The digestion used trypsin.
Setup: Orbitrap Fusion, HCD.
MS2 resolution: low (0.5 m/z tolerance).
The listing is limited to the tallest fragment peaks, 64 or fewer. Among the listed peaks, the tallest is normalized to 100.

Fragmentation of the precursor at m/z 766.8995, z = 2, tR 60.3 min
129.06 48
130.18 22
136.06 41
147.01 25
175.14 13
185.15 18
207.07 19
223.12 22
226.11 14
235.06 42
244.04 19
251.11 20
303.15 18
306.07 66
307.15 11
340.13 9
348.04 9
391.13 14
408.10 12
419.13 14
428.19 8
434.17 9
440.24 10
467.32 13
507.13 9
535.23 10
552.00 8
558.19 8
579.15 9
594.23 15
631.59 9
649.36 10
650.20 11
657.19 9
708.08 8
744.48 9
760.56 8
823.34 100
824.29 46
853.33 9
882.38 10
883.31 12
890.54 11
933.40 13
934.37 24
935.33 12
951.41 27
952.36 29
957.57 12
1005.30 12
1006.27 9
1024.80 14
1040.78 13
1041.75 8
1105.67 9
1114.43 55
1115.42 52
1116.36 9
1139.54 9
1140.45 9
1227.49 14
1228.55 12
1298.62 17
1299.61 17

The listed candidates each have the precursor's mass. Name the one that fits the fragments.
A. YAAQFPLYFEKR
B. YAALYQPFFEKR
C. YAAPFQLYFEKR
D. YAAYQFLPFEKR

B

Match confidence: high
Explained peaks:
y1 175.14
a2 207.07
b2 235.06
y2 303.15
b3 306.07
a4 391.13
b4 419.13
y4 579.15
y6 823.34
y6 iso1 824.29
y7-H2O 933.40
y7-NH3 934.37
y7-NH3 iso1 935.33
y7 951.41
y8 1114.43
y9 1227.49
y9 iso1 1228.55
y10 1298.62
y10 iso1 1299.61